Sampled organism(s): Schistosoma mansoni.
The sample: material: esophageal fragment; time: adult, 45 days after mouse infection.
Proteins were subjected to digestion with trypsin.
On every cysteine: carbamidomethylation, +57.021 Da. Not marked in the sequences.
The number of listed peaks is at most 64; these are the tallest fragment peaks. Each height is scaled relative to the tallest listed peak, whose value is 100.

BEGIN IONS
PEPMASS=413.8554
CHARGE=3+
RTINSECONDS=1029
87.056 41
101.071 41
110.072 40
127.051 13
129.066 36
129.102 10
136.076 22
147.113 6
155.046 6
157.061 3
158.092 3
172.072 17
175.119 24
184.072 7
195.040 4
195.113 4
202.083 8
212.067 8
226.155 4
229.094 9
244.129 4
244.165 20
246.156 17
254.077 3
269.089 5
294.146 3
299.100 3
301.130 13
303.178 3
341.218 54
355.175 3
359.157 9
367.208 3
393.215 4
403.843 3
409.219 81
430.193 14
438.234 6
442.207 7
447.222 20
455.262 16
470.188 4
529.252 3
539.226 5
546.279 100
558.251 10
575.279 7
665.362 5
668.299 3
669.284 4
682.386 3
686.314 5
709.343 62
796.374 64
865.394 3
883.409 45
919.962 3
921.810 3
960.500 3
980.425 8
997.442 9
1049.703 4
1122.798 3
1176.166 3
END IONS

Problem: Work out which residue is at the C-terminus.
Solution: R, that is, arginine.

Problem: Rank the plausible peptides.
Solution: AGNNSSYHYAR
Posterior probability: 99%

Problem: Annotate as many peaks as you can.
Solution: Imm-N = 87.06; a2 = 101.07; Imm-H = 110.07; b2 = 129.07; Imm-Y = 136.08; y1-17 = 158.09; internal GN = 172.07; y1 = 175.12; internal NS-18 = 184.07; internal NS = 202.08; internal NN = 229.09; y2 = 246.16; internal YH = 301.13; y5^2 = 355.18; y3 = 409.22; y7^2 = 442.21; y4-17 = 529.25; y4 = 546.28; y5 = 709.34; y6 = 796.37; y7-18 = 865.39; y7 = 883.41; y8-17 = 980.43; y8 = 997.44
Looks chimeric with: KDDAQQVNPPK, 3+, precursor 413.88. Ions: y1 = 147.11; b2 = 244.13; y2 = 244.17; y3 = 341.22; b3 = 359.16; b4 = 430.19; y4 = 455.26; b5 = 558.25; y6 = 682.39; b6 = 686.31